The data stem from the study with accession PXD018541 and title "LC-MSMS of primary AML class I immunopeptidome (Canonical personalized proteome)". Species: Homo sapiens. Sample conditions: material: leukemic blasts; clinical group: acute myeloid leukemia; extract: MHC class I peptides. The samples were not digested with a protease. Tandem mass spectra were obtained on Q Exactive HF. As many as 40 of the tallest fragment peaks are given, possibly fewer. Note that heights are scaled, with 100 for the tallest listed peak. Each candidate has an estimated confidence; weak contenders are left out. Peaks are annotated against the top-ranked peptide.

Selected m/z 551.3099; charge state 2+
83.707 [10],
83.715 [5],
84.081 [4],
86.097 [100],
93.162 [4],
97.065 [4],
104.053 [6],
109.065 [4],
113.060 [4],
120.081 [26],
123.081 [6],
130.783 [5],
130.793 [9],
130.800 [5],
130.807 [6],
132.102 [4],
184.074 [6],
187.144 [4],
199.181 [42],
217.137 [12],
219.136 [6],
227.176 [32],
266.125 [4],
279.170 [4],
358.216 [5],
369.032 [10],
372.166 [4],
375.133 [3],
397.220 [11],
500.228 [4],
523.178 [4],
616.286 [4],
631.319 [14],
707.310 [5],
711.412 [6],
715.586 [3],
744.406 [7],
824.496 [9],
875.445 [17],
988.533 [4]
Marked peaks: imm(L/I) 86.097, imm(M) 104.053, imm(F) 120.081, y1 132.102, a2 199.181, b2 227.176, int HQ 266.125, b3 358.216, int FSH 372.166, y3 397.220, int FSHQ 500.228, y5 631.319, y6 744.406, y7 875.445, y8 988.533
Proposed peptide: ILMIFSHQI
Match confidence: favoured
Alternative assignments: LLMIFSHQL (outside chance)
The I/L forms fit the peaks equally well.
Observed mass: 1100.605 Da